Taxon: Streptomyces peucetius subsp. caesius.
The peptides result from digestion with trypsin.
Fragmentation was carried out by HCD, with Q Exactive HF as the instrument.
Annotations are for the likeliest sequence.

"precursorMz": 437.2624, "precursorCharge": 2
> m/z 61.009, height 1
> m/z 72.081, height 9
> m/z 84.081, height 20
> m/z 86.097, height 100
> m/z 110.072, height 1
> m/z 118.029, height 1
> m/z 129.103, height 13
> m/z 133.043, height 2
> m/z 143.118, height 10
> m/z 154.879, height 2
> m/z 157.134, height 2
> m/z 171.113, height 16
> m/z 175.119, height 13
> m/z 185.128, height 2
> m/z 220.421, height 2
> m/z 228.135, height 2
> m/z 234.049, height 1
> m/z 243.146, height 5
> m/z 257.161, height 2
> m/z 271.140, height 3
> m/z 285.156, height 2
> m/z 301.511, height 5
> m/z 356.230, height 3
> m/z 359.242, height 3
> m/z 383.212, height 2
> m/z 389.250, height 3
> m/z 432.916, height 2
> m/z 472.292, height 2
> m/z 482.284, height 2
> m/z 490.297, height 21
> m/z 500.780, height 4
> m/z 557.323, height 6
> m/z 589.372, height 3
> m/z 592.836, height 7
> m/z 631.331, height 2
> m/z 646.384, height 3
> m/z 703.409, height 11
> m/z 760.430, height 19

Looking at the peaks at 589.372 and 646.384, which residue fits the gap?
The distance between the peaks is 57.012, which fits the residue mass of glycine (G), 57.021.

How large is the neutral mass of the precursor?
872.510 Da. Working: subtract the proton mass 1.00728 from the m/z, then multiply by 2.

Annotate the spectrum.
175.119 = y1, 389.250 = y3, 490.297 = y4, 589.372 = y5, 646.384 = y6, 703.409 = y7, 760.430 = y8, 171.113 = b2, 228.135 = b3, 285.156 = b4, 472.292 = y4-H2O, 143.118 = a2, 257.161 = a4, 271.140 = internal GGGV, 72.081 = imm(V), 86.097 = imm(L/I)

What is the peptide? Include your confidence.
{"LGGGVTTIR": "99%"}

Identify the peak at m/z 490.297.
At m/z 490.297 the ion is y4, which denotes the last 4 residues (TTIR), charge 1+.

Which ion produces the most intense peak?
The ion imm(L/I) gives the peak at m/z 86.097; it corresponds to the immonium ion of leucine or isoleucine.

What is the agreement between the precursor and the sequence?
We calculate m/z 437.2613, so the error is +2.6 ppm.

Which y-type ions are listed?
y1, y3, y4, y5, y6, y7 and y8.